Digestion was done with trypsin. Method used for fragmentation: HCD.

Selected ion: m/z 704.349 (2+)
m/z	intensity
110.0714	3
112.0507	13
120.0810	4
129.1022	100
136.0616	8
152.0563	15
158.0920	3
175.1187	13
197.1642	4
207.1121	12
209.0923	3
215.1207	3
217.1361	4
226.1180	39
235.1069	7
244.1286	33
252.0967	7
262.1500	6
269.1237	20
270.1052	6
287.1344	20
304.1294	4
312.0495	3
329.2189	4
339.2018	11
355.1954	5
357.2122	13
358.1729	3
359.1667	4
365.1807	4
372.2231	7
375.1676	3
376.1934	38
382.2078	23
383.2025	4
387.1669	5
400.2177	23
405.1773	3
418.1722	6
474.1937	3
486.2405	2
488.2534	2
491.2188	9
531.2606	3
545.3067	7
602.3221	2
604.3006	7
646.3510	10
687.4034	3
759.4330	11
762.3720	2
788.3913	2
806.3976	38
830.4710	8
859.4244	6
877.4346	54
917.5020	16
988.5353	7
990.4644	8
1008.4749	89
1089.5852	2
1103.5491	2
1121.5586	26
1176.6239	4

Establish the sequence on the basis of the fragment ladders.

The precursor is at m/z 704.349, its charge is 2+, and its neutral mass is 1406.683 Da.

The y-ion series, read from the C-terminus, with a start of 19.018 (water plus a proton):
y1 175.1187: +156.1009 = R
y2 262.1500: +87.0313 = S
y3 376.1934: +114.0434 = N
y4 491.2188: +115.0254 = D
y5 604.3006: +113.0818 = L/I
y7 806.3976: +202.0970 = a gap that fits A + M, or T + T (order open)
y8 877.4346: +71.0370 = A
y9 1008.4749: +131.0403 = M
y10 1121.5586: +113.0837 = L/I
Mass difference, last y ion to MH+: 286.13 = residues not identified by this step

Beginning at a proton (1.007), read the b ions from the N-terminus:
b? 287.1344: +286.1271 = residues not identified by this step
b? 400.2177: +113.0833 = L/I
b? 531.2606: +131.0429 = M

Putting the steps together: (286.1271 Da)LMA(202.0970 Da)LDNSR. This is not a full sequence. L = Leu or Ile.

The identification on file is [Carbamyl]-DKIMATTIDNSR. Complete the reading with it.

286.1271 = [Carbamyl]-DK (calculated 286.128)
202.0970 = TT (calculated 202.095)
Total: 1406.682 Da calculated, 1406.683 Da from the precursor.

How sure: almost certain, 99%
Peak assignments: 158.0920 -> y1-17, 175.1187 -> y1, 262.1500 -> y2, 269.1237 -> b2-18, 270.1052 -> b2-17, 287.1344 -> b2, 304.1294 -> int. MAT, 359.1667 -> y3-17, 372.2231 -> a3, 376.1934 -> y3, 382.2078 -> b3-18, 400.2177 -> b3, 405.1773 -> int. MATT, 474.1937 -> y4-17, 491.2188 -> y4, 531.2606 -> b4, 604.3006 -> y5, 788.3913 -> y7-18, 806.3976 -> y7, 859.4244 -> y8-18, 877.4346 -> y8, 990.4644 -> y9-18, 1008.4749 -> y9, 1103.5491 -> y10-18, 1121.5586 -> y10